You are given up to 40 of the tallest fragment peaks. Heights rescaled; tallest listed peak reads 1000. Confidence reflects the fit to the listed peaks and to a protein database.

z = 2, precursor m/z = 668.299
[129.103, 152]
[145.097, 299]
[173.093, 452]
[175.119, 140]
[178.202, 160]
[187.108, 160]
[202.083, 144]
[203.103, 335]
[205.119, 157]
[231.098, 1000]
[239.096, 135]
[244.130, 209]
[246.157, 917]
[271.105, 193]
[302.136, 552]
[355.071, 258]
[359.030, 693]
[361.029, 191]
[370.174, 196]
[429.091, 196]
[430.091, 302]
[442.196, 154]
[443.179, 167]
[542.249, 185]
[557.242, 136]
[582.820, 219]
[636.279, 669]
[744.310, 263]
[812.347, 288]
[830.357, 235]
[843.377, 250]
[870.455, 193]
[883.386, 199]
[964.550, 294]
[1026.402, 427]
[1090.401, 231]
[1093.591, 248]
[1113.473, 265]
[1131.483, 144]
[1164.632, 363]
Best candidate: TEAPESEVSNSVS - probable
Molecular formula: C53H86N14O26
Calculated mass: 1334.5838 Da
Intensity explained: 30%
Protein's organism: Homo sapiens
Measured neutral mass: 1334.583 Da
Fragment ions: y2 (205.119), b2 (231.098), b3 (302.136), b7 (744.310), b8 (843.377), b11 (1131.483), y2-H2O (187.108), b11-H2O (1113.473), a2 (203.103), internal PESE (443.179), internal PESEV (542.249)

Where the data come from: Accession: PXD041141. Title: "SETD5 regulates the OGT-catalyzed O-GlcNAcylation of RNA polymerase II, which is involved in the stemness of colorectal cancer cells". Species sampled: Homo sapiens. The study asks how SETD5 drives stemness of colorectal cancer cells and whether it mediates OGT-catalyzed O-GlcNAcylation of RNA polymerase II. For mass spectrometry, Flag-tagged SETD5 was expressed in HEK293T cells together with OGT under OGA inhibitor (Thiamet-G) treatment, immunoprecipitated, and gel-digested to map its O-GlcNAcylation sites. Sample conditions: material: cells; genotype: overexpression of Flag-tagged SETD5 and OGT; treatment: Thiamet-G (OGA inhibitor); extract: anti-FLAG immunoprecipitation, SETD5 gel band in-gel tryptic digest. Proteolysis: trypsin. Acquired on Orbitrap Fusion Lumos with HCD.